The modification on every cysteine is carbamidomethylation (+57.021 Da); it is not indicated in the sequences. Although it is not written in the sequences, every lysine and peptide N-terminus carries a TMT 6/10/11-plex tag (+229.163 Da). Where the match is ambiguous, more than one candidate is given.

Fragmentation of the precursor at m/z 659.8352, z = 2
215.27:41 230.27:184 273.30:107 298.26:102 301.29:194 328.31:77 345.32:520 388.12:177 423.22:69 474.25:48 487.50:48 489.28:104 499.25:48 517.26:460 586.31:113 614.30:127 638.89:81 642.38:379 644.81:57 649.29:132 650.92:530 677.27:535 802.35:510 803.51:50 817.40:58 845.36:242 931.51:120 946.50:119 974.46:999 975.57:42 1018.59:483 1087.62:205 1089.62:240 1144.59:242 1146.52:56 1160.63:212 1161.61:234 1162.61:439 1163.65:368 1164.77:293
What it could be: {"ASECPAELGR": "confident"}
Modified residues: only the fixed ones
Molecular formula: C51[13C]4H92N15[15N]O19S
Precursor mass error: +0.6 ppm
Share of listed intensity explained: 71%
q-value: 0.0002
Source protein: Sulfurtransferase (PAPYR_10709, A0ABQ8U5C7)
Position in protein: 422-431
Organism: Paratrimastix pyriformis
Observed mass: 1317.656 Da
Order not shown by the fragments: P5-A6
Annotation: y3 (345.32), y4 (474.25), y6 (642.38), y7 (802.35), y8 (931.51), y9 (1018.59), b1 (301.29), b2 (388.12), b3 (517.26), b4 (677.27), b6 (845.36), b7 (974.46), b8 (1087.62), b9 (1144.59), y2-NH3 (215.27), y3-NH3 (328.31), b3-H2O (499.25), a3 (489.28), a4 (649.29), a6 (817.40), a7 (946.50), a1 or y5++ (273.30), precursor-H2O++ (650.92), y7 iso1 (803.51), b7 iso1 (975.57)

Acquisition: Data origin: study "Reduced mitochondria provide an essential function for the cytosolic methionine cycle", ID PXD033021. The analysed material came from Paratrimastix pyriformis. Digestion protease: trypsin. These are CID spectra acquired on Orbitrap Fusion. Fragments were measured at unit resolution, so match them within 0.5 m/z.